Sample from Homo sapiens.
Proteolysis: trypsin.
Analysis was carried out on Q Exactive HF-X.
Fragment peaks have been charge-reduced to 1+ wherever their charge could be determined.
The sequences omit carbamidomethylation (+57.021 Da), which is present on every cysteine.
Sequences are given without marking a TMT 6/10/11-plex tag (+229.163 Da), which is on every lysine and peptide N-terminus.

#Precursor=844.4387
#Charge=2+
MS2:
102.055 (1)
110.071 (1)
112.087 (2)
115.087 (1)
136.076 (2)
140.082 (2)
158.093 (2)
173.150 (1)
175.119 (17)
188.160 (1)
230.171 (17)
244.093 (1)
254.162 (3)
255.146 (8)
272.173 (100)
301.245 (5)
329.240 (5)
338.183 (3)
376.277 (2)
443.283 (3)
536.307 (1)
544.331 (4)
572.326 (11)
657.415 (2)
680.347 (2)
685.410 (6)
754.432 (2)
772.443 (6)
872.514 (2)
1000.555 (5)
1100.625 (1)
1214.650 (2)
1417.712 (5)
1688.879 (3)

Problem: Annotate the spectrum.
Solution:
175.119  y1 +R
272.173  y2 +P
329.240  b1 +V
443.283  b2 +N
572.326  b3 +E
685.410  b4 +I
772.443  b5 +S
1000.555  b7 +VE
1214.650  b9 +VD
158.093  y1-17
254.162  y2-18
255.146  y2-17
754.432  b5-18
301.245  a1
544.331  a3
657.415  a4
244.093  internal-NE
102.055  imm(E)
112.087  imm(R-17)
230.171  cleaved tag

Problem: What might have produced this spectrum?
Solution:
1. VNEISVEVDSDPR (0.99)

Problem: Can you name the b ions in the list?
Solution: b1, b2, b3, b4, b5, b7 and b9.

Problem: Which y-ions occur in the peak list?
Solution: y1 and y2.

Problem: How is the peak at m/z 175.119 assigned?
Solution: That peak, m/z 175.119, is y1: the last residue (R), charge 1+.

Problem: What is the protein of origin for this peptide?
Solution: Multifunctional protein CAD (CAD, P27708), residues 2188 to 2200.